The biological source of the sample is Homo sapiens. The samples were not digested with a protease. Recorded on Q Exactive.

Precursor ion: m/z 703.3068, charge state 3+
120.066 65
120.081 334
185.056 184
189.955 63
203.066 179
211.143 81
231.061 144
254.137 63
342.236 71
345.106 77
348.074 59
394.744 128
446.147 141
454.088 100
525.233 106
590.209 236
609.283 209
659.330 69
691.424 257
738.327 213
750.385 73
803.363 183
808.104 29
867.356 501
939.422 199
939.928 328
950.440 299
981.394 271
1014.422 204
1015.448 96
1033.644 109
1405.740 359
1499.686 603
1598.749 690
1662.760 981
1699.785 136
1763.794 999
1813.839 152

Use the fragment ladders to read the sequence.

Precursor record: m/z 703.3068 | charge 3+ | neutral mass 2106.899 Da.

y series read C-terminus first; origin at water plus a proton (19.018):
y1 120.066: +101.048 = T
y(n) 609.283: +489.217 = residues not identified by this step
y(n) 738.327: +129.044 = E
y(n) 867.356: +129.029 = E
y(n) 1014.422: +147.066 = F
y(n) 1499.686: +485.264 = residues not identified by this step
y(n) 1662.760: +163.074 = Y
y(n) 1763.794: +101.034 = T
The whole peptide (MH+) lies 344.11 above the last y ion, matching residues not identified by this step

In the b series, reading runs from the N-terminus and begins at a proton (1.007):
b2 231.061: +230.054 = a gap consistent with D + D
b3 345.106: +114.045 = N
b4 446.147: +101.041 = T
b(n) 981.394: +535.247 = residues not identified by this step

The complement of y 1499.686 lies 372.17 from b 981.394: a gap consistent with W + W
The complement of y 1014.422 lies 113.10 from b 981.394: L/I

Result: {230.054}NTY{372.17}LFEE{489.217}T, incomplete where a mass is shown. L is written for L/I.

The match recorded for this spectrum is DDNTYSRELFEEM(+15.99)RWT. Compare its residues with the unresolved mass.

- DD: calculated 230.054, observed 230.054
- SRE: calculated 372.176, observed 372.17
- M(+15.99)RW: calculated 489.216, observed 489.217
The whole peptide comes to 2106.895 Da, against 2106.899 measured.

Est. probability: 95%
What each peak is: 120.066 = y1, 609.283 = y4, 738.327 = y5, 867.356 = y6, 1014.422 = y7, 1499.686 = y11, 1662.760 = y12, 1763.794 = y13, 939.422 = y14++, 231.061 = b2, 345.106 = b3, 446.147 = b4, 981.394 = b8, 803.363 = y6-CH4SO, 950.440 = y7-CH4SO, 1598.749 = y12-CH4SO, 1813.839 = y14-CH4SO, 203.066 = a2, 120.081 = Imm-F, 939.928 = y14++ isotope